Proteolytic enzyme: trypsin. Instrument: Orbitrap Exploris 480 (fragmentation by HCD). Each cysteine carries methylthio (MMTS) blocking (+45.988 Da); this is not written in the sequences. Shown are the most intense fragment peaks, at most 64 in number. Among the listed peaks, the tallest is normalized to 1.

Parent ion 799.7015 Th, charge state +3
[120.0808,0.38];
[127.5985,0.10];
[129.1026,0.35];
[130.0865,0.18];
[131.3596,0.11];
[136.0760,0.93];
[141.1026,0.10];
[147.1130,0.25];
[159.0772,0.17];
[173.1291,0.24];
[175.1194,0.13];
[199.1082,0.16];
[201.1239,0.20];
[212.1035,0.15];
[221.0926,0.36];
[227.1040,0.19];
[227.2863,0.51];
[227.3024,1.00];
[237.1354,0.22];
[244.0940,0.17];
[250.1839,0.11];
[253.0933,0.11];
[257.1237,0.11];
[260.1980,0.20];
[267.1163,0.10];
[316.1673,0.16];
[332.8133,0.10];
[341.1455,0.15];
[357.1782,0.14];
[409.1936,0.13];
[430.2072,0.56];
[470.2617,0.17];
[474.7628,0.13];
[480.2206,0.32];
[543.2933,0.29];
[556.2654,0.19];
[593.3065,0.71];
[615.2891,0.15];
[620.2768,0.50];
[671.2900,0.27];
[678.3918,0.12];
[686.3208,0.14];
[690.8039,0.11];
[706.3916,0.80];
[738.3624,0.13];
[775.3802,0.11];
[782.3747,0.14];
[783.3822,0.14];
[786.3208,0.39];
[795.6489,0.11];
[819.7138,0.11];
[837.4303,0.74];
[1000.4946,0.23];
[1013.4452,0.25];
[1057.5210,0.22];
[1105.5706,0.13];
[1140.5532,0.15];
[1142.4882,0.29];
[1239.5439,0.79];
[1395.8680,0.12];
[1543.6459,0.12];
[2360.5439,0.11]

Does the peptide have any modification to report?
No modifications to list.

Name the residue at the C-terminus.
The residue is lysine (K).

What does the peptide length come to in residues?
Its length is 20 residues.

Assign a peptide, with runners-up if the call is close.
VHDQILMYGTPENLDDFCLK
How sure: firm, 99%

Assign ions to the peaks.
147.1130 is y1, 260.1980 is y2, 409.1936 is y3, 556.2654 is y4, 671.2900 is y5, 786.3208 is y6, 1013.4452 is y8, 1142.4882 is y9, 1239.5439 is y10, 620.2768 is y10(2+), 237.1354 is b2, 480.2206 is b4, 593.3065 is b5, 706.3916 is b6, 837.4303 is b7, 1000.4946 is b8, 1057.5210 is b9, 129.1026 is y1-H2O, 130.0865 is y1-NH3, 690.8039 is y12-NH3(2+), 1543.6459 is y13-NH3, 1140.5532 is b10-H2O, 678.3918 is a6, 159.0772 is int(GT), 199.1082 is int(TP), 221.0926 is int(YG), 227.1040 is int(PE), 244.0940 is int(DQ), 253.0933 is int(HD), 341.1455 is int(PEN), 357.1782 is int(DQI), 470.2617 is int(DQIL), 120.0808 is F immonium, 136.0760 is Y immonium